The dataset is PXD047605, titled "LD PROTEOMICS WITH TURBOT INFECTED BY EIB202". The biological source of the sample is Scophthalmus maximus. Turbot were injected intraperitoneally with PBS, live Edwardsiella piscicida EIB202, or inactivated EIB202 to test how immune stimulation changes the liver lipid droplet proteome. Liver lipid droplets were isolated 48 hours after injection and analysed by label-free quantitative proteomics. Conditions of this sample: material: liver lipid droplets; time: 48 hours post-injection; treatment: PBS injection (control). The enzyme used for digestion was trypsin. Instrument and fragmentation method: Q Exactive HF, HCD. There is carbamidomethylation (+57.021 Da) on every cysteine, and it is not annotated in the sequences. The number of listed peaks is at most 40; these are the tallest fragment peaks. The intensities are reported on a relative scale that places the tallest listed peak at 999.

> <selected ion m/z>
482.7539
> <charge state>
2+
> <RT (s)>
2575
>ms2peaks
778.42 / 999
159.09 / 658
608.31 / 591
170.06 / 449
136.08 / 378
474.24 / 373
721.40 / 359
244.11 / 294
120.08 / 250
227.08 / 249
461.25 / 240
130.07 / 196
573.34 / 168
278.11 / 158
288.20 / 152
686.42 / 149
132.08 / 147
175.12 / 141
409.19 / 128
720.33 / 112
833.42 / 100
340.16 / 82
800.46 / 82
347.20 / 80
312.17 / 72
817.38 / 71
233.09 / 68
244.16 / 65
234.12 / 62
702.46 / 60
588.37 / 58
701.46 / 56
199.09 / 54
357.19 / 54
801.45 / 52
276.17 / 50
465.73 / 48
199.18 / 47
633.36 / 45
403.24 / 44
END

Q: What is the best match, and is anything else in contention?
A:
1) WGLFNATR (confidence 0.99)

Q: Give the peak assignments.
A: 120.08 (imm(F)), 159.09 (imm(W)), 175.12 (y1), 244.11 (b2), 276.17 (y2), 347.20 (y3), 357.19 (b3), 461.25 (y4), 474.24 (p-NH3++), 608.31 (y5), 721.40 (y6), 778.42 (y7)

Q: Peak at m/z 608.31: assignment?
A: The peak at m/z 608.31 is y5: the last 5 residues (FNATR), charge 1+.

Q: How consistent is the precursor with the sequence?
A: Compared with the calculated m/z (482.7536), the error amounts to +0.6 ppm.